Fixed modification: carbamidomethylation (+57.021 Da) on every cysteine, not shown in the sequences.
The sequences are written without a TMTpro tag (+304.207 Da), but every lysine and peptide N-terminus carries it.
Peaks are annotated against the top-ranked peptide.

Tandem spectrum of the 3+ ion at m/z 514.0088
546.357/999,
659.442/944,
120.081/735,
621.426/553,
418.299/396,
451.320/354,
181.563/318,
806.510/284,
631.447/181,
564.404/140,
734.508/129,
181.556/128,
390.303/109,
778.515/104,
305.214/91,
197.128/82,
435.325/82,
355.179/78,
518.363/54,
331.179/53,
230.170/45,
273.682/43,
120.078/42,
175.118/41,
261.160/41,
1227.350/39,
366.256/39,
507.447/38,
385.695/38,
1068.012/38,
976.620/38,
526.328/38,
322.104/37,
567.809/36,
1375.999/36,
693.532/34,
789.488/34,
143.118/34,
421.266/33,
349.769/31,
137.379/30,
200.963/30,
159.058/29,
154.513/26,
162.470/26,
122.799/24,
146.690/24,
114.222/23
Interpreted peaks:
| m/z | ion |
|---|---|
| 546.357 | b2 |
| 659.442 | b3 |
| 120.081 | Imm-F |
| 621.426 | y3 |
| 418.299 | b1 |
| 451.320 | y1 |
| 806.510 | b4 |
| 631.447 | a3 |
| 564.404 | y2 |
| 734.508 | y4 |
| 390.303 | a1 |
| 778.515 | a4 |
| 305.214 | whole tag |
| 518.363 | a2 |
| 261.160 | LF internal |
| 976.620 | b6 |
| 789.488 | b4-NH3 |
Shortlist:
1) IQLFIGLK, 99%
Monoisotopic mass: 1539.0045 Da
Error: +0.0 ppm

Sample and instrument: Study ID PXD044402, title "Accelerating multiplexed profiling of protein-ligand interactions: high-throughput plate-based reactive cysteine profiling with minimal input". Sample origin: Homo sapiens. HEK293T lysate (10–20 µg) treated with compounds (50 µM, 1 h), DBIA probe labelling, SP3 one-pot digestion (Lys-C/trypsin), TMT 18-plex labelling, streptavidin enrichment of probe-labelled cysteine peptides, fractionation, Orbitrap Eclipse LC-MS/MS. Digestion of the proteins employed trypsin. Instrument = Orbitrap Eclipse; fragmentation = HCD.